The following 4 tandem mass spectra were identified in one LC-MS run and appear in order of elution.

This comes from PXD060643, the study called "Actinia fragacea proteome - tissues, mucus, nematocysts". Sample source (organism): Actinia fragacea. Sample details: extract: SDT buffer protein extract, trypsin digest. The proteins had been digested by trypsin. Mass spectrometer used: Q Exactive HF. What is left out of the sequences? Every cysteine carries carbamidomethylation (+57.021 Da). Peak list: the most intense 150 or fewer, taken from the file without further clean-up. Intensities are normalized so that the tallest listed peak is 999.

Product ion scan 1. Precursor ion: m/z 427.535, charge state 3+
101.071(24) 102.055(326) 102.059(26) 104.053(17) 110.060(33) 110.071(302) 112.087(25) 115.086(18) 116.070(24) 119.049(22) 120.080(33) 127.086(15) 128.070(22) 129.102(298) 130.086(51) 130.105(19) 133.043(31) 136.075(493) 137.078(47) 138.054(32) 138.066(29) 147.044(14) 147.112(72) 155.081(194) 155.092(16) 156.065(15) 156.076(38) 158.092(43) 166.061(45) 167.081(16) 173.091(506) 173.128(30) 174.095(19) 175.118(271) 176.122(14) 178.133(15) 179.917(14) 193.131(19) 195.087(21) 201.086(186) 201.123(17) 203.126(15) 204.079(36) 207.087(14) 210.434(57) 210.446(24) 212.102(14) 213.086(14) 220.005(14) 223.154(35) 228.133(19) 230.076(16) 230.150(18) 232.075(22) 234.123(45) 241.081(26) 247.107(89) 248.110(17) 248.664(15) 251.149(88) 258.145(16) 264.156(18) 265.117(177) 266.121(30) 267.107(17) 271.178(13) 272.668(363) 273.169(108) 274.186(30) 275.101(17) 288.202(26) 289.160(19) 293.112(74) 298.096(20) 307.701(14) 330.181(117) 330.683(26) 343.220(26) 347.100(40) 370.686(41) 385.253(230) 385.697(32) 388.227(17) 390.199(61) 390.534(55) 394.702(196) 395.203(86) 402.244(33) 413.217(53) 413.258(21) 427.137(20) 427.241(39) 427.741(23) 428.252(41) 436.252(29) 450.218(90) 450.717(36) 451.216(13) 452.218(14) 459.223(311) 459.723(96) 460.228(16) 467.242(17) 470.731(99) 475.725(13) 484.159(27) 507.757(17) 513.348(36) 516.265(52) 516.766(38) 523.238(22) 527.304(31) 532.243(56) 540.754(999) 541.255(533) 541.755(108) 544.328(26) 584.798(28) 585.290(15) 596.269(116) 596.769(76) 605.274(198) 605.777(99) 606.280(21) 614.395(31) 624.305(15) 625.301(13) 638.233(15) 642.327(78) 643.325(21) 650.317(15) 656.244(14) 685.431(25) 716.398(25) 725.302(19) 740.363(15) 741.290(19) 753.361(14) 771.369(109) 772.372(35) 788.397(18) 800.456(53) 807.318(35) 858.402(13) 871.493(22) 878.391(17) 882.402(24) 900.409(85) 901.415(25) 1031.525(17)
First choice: AEYEEDNRVR (confidence 99%)
Modified residues: none
Molecular formula: C52H81N17O21
Backbone bonds with an ion: 8 of 9
Measured neutral mass: 1279.583 Da
Ion assignments: y1 +R (175.118); y2 +V (274.186); y4 +NR (544.328); y4^2+ (272.668); y5^2+ +D (330.181); y6 +E (788.397); y6^2+ (394.702); y7^2+ +E (459.223); y8^2+ +Y (540.754); y9^2+ +E (605.274); b2 +AE (201.086); y1-NH3 (158.092); y3-NH3 (413.258); y4-NH3 (527.304); y4-NH3^2+ (264.156); y5-NH3 (642.327); y6-NH3 (771.369); y6-H2O^2+ (385.697); y7-NH3 (900.409); y7-H2O^2+ (450.218); y8-NH3^2+ (532.243); y9-H2O^2+ (596.269); a2 (173.091); internal DN (230.076); internal EY-CO (265.117); internal EY-H2O (275.101); internal EY (293.112); immonium E (102.055); immonium R-NH3 (112.087); immonium Y (136.075); immonium Y isotope (137.078); a2 isotope (174.095); y1 isotope (176.122); internal EY-CO isotope (266.121); y4^2+ isotope (273.169); y5^2+ isotope (330.683); y6^2+ isotope (395.203); y7-H2O^2+ isotope (450.717); y7-H2O^2+ 2nd isotope (451.216); y7^2+ isotope (459.723); y7^2+ 2nd isotope (460.228); y8^2+ isotope (541.255); y8^2+ 2nd isotope (541.755); y9-H2O^2+ isotope (596.769); y9^2+ isotope (605.777); y9^2+ 2nd isotope (606.280); y5-NH3 isotope (643.325); y6-NH3 isotope (772.372); y7-NH3 isotope (901.415)

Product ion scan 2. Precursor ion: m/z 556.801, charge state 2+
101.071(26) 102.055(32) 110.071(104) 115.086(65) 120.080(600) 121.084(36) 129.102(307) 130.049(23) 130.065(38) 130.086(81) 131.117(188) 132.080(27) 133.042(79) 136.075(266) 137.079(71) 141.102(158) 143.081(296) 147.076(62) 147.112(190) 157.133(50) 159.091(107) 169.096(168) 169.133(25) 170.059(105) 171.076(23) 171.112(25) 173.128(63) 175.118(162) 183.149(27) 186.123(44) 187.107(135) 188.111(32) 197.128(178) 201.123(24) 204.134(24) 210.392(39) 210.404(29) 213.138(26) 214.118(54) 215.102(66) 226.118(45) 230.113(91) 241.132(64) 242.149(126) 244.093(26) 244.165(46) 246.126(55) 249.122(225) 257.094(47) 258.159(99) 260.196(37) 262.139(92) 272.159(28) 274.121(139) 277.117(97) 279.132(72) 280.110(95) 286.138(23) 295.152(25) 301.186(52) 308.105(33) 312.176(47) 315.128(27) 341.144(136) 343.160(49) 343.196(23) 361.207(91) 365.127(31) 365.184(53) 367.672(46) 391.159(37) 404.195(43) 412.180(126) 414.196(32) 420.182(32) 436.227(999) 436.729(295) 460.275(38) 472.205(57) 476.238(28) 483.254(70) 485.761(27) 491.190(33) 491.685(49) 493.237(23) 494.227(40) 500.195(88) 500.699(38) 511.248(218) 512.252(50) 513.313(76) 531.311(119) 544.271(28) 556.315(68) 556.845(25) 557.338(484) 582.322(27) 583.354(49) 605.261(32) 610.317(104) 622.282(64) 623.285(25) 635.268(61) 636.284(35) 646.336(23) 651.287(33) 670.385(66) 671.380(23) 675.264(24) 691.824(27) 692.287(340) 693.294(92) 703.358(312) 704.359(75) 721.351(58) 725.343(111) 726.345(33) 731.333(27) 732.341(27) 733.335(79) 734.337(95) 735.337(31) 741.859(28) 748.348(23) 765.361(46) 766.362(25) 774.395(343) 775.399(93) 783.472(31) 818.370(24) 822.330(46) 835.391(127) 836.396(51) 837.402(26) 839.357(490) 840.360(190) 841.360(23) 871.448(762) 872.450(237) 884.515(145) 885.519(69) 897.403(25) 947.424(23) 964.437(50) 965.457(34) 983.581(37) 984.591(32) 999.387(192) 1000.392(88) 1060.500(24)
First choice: AAVPAGDAVVDK (confidence 99%)
Modified residues: none
Molecular formula: C48H81N13O17
Backbone bonds with an ion: 10 of 11
Measured neutral mass: 1111.587 Da
Ion assignments: y1 +K (147.112); y2 +D (262.139); y3 +V (361.207); y4 +V (460.275); y5 +A (531.311); y6 +D (646.336); y7 +G (703.358); y8 +A (774.395); y9 +P (871.448); y9^2+ (436.227); y10^2+ +V (485.761); b2 +AA (143.081); b3 +V (242.149); y1-H2O (129.102); y1-NH3 (130.086); y3-H2O (343.196); a2 (115.086); internal PAG (226.118); internal AGD (244.093); internal DAV (286.138); internal AGDA (315.128); internal PAGD (341.144); internal GDAV (343.160); internal PAGDA (412.180); internal PAGDAV (511.248); y9^2+ isotope (436.729); internal PAGDAV isotope (512.252); y7 isotope (704.359); y8 isotope (775.399); y9 isotope (872.450)

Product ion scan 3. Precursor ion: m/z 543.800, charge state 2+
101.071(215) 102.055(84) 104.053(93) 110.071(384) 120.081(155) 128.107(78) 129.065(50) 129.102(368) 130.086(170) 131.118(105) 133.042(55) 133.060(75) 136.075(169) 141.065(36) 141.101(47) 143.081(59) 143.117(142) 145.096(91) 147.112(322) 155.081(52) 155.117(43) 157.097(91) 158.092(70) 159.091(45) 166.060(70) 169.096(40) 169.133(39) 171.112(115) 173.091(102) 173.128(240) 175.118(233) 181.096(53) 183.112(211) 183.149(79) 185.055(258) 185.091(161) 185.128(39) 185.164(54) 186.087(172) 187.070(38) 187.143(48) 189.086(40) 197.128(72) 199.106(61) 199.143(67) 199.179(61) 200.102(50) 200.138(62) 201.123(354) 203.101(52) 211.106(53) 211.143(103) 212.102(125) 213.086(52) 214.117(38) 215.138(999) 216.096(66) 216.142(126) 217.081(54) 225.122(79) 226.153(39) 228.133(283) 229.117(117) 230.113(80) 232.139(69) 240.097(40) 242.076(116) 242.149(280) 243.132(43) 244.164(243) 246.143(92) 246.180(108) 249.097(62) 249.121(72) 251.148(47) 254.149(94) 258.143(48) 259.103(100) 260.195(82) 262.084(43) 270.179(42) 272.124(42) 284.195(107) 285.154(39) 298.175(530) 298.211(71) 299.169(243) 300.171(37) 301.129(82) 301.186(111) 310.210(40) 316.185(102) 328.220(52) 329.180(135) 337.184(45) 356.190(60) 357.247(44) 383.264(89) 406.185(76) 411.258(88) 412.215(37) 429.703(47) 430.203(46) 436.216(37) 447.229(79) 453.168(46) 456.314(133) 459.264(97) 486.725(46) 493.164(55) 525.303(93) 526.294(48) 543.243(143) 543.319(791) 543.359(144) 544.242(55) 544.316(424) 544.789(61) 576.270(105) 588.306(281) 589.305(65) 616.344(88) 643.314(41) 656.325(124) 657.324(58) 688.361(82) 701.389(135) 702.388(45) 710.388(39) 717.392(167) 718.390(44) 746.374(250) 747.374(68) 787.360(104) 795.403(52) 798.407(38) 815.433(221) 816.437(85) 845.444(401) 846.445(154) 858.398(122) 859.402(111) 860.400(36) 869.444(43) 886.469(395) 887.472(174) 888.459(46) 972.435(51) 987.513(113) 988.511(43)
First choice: VTANLEQVGR (confidence 99%)
Modified residues: none
Molecular formula: C45H79N15O16
Backbone bonds with an ion: 8 of 9
Measured neutral mass: 1085.585 Da
Ion assignments: y1 +R (175.118); y2 +G (232.139); y4 +QV (459.264); y5 +E (588.306); y6 +L (701.389); y7 +N (815.433); y8 +A (886.469); y9 +T (987.513); b2 +VT (201.123); y1-NH3 (158.092); y7-NH3 (798.407); y8-NH3 (869.444); b2-H2O (183.112); b3-H2O (254.149); a2 (173.128); a3 (244.164); internal QVG (285.154); internal ANL (299.169); immonium Q (101.071); immonium E (102.055); internal ANL isotope (300.171); y5 isotope (589.305); y6 isotope (702.388); y7 isotope (816.437); y8 isotope (887.472); y9 isotope (988.511)

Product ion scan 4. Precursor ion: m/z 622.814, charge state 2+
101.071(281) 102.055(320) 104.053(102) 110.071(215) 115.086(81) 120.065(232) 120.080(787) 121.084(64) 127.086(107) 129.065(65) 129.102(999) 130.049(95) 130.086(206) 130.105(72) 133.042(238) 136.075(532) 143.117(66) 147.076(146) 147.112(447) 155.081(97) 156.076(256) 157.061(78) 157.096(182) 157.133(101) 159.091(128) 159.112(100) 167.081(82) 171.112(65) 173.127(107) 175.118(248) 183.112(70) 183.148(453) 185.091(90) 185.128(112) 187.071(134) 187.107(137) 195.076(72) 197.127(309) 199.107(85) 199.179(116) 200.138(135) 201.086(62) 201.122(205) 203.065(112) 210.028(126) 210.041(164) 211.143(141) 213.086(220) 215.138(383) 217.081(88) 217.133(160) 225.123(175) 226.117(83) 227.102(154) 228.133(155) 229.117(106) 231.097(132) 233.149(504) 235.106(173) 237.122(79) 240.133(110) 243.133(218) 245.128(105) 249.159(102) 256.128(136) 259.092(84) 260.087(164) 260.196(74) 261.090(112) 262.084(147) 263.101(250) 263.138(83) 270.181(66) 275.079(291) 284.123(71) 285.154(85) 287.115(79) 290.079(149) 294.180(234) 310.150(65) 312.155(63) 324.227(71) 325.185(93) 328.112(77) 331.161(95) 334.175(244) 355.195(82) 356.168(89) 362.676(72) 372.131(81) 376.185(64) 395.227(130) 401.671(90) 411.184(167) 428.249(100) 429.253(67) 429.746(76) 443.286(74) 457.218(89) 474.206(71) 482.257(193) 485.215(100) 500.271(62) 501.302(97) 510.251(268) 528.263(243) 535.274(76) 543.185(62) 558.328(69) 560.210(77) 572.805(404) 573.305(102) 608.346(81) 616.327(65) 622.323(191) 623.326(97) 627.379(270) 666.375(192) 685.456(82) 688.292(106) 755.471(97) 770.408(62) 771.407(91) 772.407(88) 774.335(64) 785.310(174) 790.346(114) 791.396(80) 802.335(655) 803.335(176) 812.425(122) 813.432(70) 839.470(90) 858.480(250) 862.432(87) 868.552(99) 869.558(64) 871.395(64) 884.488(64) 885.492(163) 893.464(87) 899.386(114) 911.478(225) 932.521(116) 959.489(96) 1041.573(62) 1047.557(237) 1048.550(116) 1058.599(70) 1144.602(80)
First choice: ELEGVCNPIIT (confidence 99%)
Modified residues: only the fixed ones
Molecular formula: C53H89N13O19S
Backbone bonds with an ion: 7 of 10
Measured neutral mass: 1243.613 Da
Ion assignments: y1 +T (120.065); y2 +I (233.149); y4 +PI (443.286); b2 +EL (243.133); b5 +EGV (528.263); b6 +C (688.292); b7 +N (802.335); b8 +P (899.386); b2-H2O (225.123); b4-H2O (411.184); b5-H2O (510.251); b7-NH3 (785.310); a1 (102.055); a2 (215.138); a5 (500.271); a7 (774.335); a8 (871.395); immonium C(cam) (133.042); b7 isotope (803.335)